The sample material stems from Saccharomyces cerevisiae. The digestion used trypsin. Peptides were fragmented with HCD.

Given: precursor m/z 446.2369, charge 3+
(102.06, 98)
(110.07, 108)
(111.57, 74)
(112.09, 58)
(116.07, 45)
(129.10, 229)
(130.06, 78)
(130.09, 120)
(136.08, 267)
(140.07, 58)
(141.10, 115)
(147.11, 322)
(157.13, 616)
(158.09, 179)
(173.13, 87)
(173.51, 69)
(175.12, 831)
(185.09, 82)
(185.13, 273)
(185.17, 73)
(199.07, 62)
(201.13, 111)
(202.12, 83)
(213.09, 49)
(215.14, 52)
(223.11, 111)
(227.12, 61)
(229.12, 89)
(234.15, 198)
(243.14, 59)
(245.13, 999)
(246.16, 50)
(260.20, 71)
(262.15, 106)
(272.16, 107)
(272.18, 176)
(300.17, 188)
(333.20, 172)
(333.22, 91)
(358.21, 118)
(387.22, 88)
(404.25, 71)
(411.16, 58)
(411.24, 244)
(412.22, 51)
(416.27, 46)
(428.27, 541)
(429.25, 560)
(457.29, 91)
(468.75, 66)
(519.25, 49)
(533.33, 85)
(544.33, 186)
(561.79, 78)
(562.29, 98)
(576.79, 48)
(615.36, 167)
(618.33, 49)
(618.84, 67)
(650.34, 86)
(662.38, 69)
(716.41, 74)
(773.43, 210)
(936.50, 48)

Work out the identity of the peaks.
- y1 +R, 175.12
- y2 +P, 272.18
- y4 +GK, 457.29
- y5 +S, 544.33
- y6 +A, 615.36
- y7 +T, 716.41
- y8 +G, 773.43
- y8++, 387.22
- y9 +Y, 936.50
- y9++, 468.75
- y11++ +ES, 576.79
- b2 +AI, 185.13
- y1-NH3, 158.09
- a2, 157.13
- E immonium, 102.06
- R-NH3 immonium, 112.09
- Y immonium, 136.08

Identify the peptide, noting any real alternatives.
AIESYGTASGKPR, 99%

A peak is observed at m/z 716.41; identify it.
m/z 716.41 is assigned as y7, that is, the last 7 residues (TASGKPR), charge 1+.